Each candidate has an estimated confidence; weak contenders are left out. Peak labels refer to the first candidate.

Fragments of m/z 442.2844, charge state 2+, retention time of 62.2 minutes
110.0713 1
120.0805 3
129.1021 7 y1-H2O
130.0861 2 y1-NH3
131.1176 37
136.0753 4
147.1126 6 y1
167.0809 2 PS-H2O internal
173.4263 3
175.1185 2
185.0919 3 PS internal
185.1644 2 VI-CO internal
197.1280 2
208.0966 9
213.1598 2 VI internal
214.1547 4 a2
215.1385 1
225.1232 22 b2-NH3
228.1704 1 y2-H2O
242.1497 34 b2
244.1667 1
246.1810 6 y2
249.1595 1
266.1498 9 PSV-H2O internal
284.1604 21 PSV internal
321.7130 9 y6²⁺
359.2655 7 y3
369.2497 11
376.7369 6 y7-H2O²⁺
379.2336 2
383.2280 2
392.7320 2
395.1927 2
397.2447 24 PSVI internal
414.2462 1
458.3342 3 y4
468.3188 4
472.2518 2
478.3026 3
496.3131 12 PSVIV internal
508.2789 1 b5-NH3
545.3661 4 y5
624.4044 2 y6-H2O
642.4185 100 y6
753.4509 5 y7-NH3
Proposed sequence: LQPSVIVK (99%)
Chemical formula: C41H74N10O11; Calculated monoisotopic mass: 882.5539 Da; Matched intensity: 76%; Cleavages seen: 6 of 7

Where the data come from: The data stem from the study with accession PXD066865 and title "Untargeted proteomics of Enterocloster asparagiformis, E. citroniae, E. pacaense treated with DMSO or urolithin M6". Sample details: material: cell lysate; treatment: vehicle (DMSO); time: 4 h. The enzyme used for digestion was trypsin. The experiment used Orbitrap Fusion as its mass spectrometer.